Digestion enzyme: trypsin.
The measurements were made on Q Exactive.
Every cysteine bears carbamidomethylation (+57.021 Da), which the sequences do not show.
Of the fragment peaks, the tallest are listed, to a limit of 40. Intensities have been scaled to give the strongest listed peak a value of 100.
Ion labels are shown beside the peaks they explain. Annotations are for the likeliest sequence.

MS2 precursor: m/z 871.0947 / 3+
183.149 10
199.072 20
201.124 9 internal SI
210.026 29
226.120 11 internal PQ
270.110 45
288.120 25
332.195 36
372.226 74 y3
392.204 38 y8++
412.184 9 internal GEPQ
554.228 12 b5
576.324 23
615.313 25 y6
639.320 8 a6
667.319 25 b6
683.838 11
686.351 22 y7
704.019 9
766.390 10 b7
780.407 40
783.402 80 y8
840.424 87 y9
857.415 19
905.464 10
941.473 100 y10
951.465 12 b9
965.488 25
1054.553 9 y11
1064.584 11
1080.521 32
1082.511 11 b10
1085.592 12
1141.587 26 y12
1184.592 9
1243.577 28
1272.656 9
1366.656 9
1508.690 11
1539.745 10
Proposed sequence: AGYDFIVQGMSGLMSITGPAGGEPQK, probability 90%
Modifications: none
Molecular formula: C114H179N29O37S2
Monoisotopic mass: 2610.2458 Da
Precursor mass error: +6.3 ppm
Share of listed intensity explained: 57%
Cleavages seen: 13 of 25
Measured neutral mass: 2610.262 Da
Order not shown by the fragments: A1-F5, Q8-G9, S11-M14, G21-E23, P24-K26